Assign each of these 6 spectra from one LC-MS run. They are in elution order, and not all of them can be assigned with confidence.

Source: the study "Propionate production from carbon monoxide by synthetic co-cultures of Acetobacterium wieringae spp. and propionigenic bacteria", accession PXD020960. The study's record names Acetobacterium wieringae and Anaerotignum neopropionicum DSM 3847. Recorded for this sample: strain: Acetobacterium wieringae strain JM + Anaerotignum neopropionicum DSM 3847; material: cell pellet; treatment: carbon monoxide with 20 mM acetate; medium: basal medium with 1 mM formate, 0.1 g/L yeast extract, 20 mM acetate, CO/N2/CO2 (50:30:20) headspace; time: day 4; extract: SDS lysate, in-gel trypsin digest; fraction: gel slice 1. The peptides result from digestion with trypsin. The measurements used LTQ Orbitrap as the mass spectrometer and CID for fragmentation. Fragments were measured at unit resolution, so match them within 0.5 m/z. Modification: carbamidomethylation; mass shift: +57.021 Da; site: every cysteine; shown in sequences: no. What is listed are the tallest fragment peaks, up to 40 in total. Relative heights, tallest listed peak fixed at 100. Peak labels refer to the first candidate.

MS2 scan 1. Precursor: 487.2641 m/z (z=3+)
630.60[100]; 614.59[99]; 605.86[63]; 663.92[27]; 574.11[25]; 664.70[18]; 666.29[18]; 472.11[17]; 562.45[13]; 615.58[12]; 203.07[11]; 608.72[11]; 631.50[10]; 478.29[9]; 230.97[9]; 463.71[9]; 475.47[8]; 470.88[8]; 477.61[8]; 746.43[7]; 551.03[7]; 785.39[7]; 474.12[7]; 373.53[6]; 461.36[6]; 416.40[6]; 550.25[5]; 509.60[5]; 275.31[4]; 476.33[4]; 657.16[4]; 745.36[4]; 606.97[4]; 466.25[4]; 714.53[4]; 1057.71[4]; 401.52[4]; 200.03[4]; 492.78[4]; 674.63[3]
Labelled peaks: y3 2+ = 203.07; y2 = 275.31; y4 = 461.36; y5 = 562.45; y12 2+ = 666.29; b6 = 714.53; y7 = 746.43; b7 = 785.39; y10 = 1057.71
First choice: KNCPVDAITGEKK
Estimated confidence: probable, 90%
Runners-up: none
From protein: NADH-quinone oxidoreductase subunit NuoF (FXB42_01830, A0A5D0WX77); Neutral mass: 1458.770 Da

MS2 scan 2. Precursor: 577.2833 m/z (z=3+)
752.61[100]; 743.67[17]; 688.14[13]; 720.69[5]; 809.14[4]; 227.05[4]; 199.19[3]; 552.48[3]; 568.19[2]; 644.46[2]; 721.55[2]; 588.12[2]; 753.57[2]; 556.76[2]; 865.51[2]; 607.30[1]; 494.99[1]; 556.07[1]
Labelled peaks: a2 = 199.19; b2 = 227.05; y9 2+ = 552.48; y10 2+ = 588.12; y5 = 607.30; y11 2+ = 644.46; y12 2+ = 688.14; y13-H2O 2+ or y13-NH3 2+ = 743.67; y13 2+ = 752.61; y14 2+ = 809.14
First choice: LIESIADHDEAIM[Oxidation]EK
Estimated confidence: secure, 99%
Runners-up: none
From protein: Elongation factor G (fusA_2, A0A1F2PEN7); Neutral mass: 1728.828 Da

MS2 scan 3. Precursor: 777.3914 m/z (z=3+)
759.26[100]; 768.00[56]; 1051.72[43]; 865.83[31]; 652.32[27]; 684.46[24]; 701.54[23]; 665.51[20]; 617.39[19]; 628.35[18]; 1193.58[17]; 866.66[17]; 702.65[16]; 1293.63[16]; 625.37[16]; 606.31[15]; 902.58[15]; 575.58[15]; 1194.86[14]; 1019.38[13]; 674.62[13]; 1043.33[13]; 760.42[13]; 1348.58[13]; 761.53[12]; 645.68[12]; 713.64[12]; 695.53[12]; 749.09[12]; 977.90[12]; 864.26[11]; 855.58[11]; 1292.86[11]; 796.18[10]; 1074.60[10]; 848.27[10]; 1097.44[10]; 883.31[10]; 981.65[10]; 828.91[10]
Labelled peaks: b13 2+ = 617.39; y6 = 674.62; b16 2+ = 828.91; b11 = 1019.38; y20 2+ = 1051.72; y9 = 1097.44
First choice: LDGGNGFTGAEITPYYDSLLVK
Estimated confidence: uncertain, 60%
Runners-up: none
Neutral mass: 2329.152 Da

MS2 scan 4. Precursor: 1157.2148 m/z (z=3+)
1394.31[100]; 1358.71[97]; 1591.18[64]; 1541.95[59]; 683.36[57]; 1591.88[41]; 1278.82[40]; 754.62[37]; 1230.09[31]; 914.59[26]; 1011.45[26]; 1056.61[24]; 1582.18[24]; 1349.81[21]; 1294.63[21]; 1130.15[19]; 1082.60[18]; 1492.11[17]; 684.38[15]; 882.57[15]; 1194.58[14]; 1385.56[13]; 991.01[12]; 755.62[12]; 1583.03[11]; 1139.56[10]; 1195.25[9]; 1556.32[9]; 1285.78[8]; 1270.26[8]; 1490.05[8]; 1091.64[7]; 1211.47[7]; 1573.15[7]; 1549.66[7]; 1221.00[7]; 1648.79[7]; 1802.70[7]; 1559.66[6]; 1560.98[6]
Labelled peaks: y7 = 683.36; y7 M+1 = 684.38; y8 = 754.62; y8 M+1 = 755.62; y9 = 882.57; b9 = 914.59; b18 2+ = 991.01; b10 or y10 = 1011.45; b19 2+ = 1056.61; y11 = 1082.60; b20 2+ = 1130.15; b21 2+ or y12-NH3 = 1194.58; y12 = 1211.47; y22 2+ or b22 2+ = 1230.09; y23 2+ = 1278.82; b23-H2O 2+ = 1285.78; b23 2+ = 1294.63; b24-H2O 2+ = 1349.81; y13 = 1358.71; b25-NH3 2+ or b25-H2O 2+ = 1385.56; b25 2+ = 1394.31; b27 2+ = 1492.11; b28 2+ = 1541.95; b14 = 1549.66; y29 2+ = 1556.32; y15 = 1560.98; b29-H2O 2+ = 1582.18; b29 2+ = 1591.18; b15 = 1648.79
First choice: TKEPGSQGEPLYM[Oxidation]DVCTAMFEAEQAPVVVGGR
Estimated confidence: probable, 95%
Runners-up: none
From protein: Pyruvate:ferredoxin oxidoreductase (nifJ_3, A0A136WEC6); Neutral mass: 3468.623 Da

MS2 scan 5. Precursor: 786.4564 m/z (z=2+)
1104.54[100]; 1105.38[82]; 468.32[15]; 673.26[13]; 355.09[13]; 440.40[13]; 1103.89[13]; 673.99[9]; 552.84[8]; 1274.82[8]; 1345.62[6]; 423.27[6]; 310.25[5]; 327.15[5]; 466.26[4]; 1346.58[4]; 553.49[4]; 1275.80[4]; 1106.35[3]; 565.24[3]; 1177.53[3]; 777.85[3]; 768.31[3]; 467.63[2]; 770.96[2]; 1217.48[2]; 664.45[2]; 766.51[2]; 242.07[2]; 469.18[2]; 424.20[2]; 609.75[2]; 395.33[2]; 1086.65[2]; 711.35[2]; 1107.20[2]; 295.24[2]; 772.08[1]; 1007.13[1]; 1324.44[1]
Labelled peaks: a4 = 327.15; b4 = 355.09; a5 = 440.40; y4 = 466.26; b5 = 468.32; b5 M+1 = 469.18; y10 2+ = 552.84; y6 = 664.45; y13 2+ = 673.26; y10 = 1104.54; y10 M+1 = 1105.38; b12 = 1177.53; y11 = 1217.48; y12 = 1274.82; y12 M+1 = 1275.80; y13 = 1345.62; y13 M+1 = 1346.58
First choice: LIAGLPLDDVVAFTK
Estimated confidence: secure, 99%
Runners-up: none
From protein: Chaperone protein HtpG (htpG, A0A1F2PP15); Neutral mass: 1570.898 Da

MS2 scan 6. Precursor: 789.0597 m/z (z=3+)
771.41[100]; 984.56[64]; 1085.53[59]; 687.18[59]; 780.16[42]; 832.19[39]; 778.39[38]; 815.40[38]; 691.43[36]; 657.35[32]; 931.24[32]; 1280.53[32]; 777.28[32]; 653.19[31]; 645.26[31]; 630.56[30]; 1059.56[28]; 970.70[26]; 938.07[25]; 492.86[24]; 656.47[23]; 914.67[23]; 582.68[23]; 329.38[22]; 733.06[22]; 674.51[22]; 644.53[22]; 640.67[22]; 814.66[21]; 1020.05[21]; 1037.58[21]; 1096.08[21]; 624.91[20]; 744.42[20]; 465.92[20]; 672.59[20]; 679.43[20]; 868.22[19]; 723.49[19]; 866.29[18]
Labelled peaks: y9 2+ = 492.86; y11 2+ = 624.91; b11 2+ = 640.67; y12 2+ = 653.19; b12 2+ = 691.43; b6 = 733.06; b7 = 832.19; b8 = 931.24; y17 2+ = 938.07; y9 = 984.56; y19-H2O 2+ = 1059.56; y10 = 1085.53; b11 = 1280.53
First choice: NDNFLEVVEGYTPLQAVEEAK
Estimated confidence: probable, 90%
Runners-up: none
Neutral mass: 2364.157 Da